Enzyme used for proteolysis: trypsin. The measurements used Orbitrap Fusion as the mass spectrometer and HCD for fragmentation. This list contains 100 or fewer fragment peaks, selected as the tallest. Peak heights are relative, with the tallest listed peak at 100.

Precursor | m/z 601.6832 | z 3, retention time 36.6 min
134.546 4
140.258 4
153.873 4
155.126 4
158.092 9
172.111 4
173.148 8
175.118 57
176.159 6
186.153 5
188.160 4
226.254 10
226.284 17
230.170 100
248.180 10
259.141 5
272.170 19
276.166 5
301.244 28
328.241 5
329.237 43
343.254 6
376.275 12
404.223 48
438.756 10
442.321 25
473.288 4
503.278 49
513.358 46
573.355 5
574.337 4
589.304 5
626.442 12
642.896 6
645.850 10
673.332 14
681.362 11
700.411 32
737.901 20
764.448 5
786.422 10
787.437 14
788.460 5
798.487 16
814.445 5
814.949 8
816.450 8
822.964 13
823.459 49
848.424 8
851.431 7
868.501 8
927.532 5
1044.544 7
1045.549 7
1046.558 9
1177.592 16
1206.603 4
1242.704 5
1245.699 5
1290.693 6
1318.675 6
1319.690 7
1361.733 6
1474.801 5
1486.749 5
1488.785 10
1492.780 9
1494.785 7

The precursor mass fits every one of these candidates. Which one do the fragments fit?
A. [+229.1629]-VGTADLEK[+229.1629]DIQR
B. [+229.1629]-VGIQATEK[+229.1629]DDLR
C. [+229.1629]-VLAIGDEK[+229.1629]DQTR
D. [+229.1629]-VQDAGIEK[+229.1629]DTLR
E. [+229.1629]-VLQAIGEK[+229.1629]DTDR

It is C, [+229.1629]-VLAIGDEK[+229.1629]DQTR. Ion types: b and y; matched: 5 for A, 4 for B, 19 for C, 4 for D and 7 for E.

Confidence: 99%
Interpreted peaks: 158.09 y1-NH3 | 175.12 y1 | 230.17 tag ion | 259.14 y2-NH3 | 276.17 y2 | 301.24 a1 | 329.24 b1 | 404.22 y3 | 438.76 y5²⁺ | 442.32 b2 | 473.29 internal-K[+229.1629]D | 503.28 y6²⁺ | 513.36 b3 | 589.30 y8²⁺ | 626.44 b4 | 642.90 b8²⁺ | 645.85 y9²⁺ | 681.36 y10²⁺ | 700.41 b9²⁺ | 737.90 y11²⁺ | 798.49 b6 | 927.53 b7 | 1177.59 y8 | 1474.80 y11